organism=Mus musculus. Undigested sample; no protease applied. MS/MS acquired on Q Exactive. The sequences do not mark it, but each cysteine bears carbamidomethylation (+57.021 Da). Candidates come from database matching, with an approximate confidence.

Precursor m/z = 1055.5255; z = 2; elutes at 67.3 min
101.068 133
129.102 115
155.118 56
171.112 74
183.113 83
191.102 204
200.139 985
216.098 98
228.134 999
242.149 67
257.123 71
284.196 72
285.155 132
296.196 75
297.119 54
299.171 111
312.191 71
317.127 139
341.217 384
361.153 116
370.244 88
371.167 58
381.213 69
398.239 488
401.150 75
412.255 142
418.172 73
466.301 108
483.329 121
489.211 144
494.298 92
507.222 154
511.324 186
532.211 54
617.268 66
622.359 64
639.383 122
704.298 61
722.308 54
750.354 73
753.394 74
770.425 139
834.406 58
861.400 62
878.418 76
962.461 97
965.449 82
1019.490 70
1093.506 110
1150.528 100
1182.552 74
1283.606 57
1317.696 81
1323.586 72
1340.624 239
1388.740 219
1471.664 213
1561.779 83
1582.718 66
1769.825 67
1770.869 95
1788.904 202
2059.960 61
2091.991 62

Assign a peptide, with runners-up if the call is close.
NIIGLQMGTNKFASQQGMTA (firm, 99%)

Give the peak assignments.
228.134 (b2); 200.139 (a2); 398.239 (b4); 341.217 (b3); 1340.624 (y13); 1388.740 (b13); 1471.664 (y14); 191.102 (y2); 1788.904 (b17); 511.324 (b5); 507.222 (y5); 489.211 (y5-H2O); 412.255 (IGLQ internal); 317.127 (QMG internal); 770.425 (b7); 639.383 (b6); 483.329 (a5); 361.153 (y4-H2O); 299.171 (GLQ internal); 216.098 (TN internal); 494.298 (b5-NH3); 370.244 (a4); 1317.696 (b12); 753.394 (b7-NH3); 171.112 (IG internal); 1182.552 (y11); 418.172 (QMGT internal); 284.196 (IIG internal); 1323.586 (y13-NH3); 257.123 (QQ internal); 381.213 (b4-NH3); 242.149 (LQ internal); 1769.825 (y17); 617.268 (y6-H2O); 622.359 (b6-NH3); 704.298 (y7-H2O); 1283.606 (y12); 722.308 (y7)

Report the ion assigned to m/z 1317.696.
Assignment for m/z 1317.696: b12, i.e. the first 12 residues (NIIGLQMGTNKF), charge 1+.

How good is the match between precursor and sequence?
With a calculated m/z of 1055.5246, the error comes to +0.8 ppm.

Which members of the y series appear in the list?
y2, y5, y7, y11, y12, y13, y14 and y17.

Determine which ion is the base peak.
The annotation at m/z 228.134 is b2, which stands for the first 2 residues (NI), charge 1+.